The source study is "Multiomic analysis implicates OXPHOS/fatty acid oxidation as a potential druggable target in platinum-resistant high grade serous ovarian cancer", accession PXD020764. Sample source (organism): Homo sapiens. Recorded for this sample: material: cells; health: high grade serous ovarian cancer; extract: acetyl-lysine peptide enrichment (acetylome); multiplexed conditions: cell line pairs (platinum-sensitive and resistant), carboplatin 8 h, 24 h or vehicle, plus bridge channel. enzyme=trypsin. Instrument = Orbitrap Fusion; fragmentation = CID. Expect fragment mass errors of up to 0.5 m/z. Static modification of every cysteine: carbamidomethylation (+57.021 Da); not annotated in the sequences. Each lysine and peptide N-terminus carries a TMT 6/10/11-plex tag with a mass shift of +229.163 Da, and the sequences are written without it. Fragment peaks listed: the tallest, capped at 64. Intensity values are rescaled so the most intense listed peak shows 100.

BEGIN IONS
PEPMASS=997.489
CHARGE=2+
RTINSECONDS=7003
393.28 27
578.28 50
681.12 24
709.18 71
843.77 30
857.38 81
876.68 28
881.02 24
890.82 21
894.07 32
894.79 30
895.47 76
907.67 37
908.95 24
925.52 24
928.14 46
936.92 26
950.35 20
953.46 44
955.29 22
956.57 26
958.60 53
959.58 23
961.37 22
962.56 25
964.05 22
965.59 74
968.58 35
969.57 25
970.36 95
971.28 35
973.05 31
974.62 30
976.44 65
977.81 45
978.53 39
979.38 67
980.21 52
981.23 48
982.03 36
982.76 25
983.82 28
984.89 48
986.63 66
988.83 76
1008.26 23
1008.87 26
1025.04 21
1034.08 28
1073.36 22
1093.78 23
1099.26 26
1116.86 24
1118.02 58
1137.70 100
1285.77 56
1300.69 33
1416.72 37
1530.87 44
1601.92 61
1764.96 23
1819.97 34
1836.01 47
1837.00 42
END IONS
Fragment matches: y6 at 857.38, y7 +E at 986.63, y9 +WL at 1285.77, y10 +M at 1416.72, y10^2+ at 709.18, y11 +N at 1530.87, y12 +A at 1601.92, b1 +Y at 393.28, b5 at 895.47, b7 +LE at 1137.70, b8 +Y at 1300.69, b12 at 1819.97, precursor-18^2+ at 988.83
Call: YANMWLEYYNLER - high
PTMs: only the fixed ones; Theoretical neutral mass: 1992.9607 Da; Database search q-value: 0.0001; Protein: Spliceosome associated factor 3, U4/U6 recycling protein (SART3, Q15020); Position in protein: 507-519; Organism: Homo sapiens; Order taken from the database: Y9-E12